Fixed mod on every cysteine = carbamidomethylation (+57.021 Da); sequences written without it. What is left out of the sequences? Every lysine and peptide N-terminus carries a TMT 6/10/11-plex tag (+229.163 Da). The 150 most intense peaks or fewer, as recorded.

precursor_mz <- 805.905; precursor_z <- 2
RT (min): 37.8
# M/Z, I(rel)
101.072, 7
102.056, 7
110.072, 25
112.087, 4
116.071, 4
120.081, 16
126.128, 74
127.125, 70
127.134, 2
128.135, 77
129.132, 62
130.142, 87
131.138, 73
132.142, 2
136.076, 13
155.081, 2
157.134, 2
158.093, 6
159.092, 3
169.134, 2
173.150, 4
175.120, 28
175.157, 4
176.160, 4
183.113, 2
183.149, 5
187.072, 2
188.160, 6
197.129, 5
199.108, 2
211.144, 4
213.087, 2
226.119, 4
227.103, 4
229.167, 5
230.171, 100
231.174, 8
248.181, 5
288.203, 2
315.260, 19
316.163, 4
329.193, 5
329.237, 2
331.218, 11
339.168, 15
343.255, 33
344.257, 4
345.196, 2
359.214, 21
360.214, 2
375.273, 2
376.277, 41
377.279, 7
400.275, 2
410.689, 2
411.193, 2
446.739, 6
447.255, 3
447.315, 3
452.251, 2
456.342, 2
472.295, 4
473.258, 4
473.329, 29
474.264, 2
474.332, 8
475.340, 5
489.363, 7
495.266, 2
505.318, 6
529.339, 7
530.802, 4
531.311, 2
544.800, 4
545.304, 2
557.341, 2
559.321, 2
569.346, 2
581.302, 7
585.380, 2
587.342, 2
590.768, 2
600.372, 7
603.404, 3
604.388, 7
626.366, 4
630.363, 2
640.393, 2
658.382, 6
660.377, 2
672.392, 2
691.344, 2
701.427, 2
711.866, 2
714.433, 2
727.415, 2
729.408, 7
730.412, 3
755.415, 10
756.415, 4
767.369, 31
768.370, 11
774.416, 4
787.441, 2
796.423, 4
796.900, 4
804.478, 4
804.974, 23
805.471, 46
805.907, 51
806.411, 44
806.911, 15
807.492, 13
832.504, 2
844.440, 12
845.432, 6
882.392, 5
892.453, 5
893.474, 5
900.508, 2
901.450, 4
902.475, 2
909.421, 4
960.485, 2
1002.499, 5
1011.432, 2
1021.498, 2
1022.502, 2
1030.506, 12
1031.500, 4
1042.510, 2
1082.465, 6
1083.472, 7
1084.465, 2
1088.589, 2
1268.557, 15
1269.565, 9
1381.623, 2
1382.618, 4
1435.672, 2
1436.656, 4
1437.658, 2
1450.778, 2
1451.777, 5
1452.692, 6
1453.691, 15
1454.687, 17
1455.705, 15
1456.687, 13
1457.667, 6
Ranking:
* LWAEDGEFTSAR, high
PTMs: only the fixed ones
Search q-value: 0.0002
Species: Homo sapiens
Neutral mass: 1609.795 Da
Stretches of unproven order: F8-A11
Identified fragments: 102.056 immonium E, 112.087 immonium R-NH3, 120.081 immonium F, 126.128 reporter, 127.125 reporter, 127.134 reporter, 128.135 reporter, 129.132 reporter, 130.142 reporter, 131.138 reporter, 132.142 reporter isotope, 158.093 y1-NH3, 159.092 immonium W, 175.120 y1, 230.171 cleaved tag, 231.174 cleaved tag isotope, 315.260 a1, 316.163 y3-NH3, 343.255 b1, 344.257 b1 isotope, 529.339 b2, 581.302 y5, 600.372 b3, 729.408 b4, 730.412 b4 isotope, 767.369 y7, 768.370 y7 isotope, 796.900 precursor-H2O++, 805.907 precursor++, 806.411 precursor++ isotope, 806.911 precursor++ 2nd isotope, 844.440 b5, 882.392 y8, 901.450 b6, 1011.432 y9, 1030.506 b7, 1031.500 b7 isotope, 1082.465 y10, 1083.472 y10 isotope, 1268.557 y11, 1269.565 y11 isotope

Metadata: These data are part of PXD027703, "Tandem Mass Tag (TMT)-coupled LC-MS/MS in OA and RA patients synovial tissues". This one is from Homo sapiens. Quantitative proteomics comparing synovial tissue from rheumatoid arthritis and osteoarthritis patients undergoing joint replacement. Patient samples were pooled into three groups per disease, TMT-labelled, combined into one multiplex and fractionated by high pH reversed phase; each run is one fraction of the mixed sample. The protein sample was treated with trypsin for digestion. These are HCD spectra acquired on Q Exactive.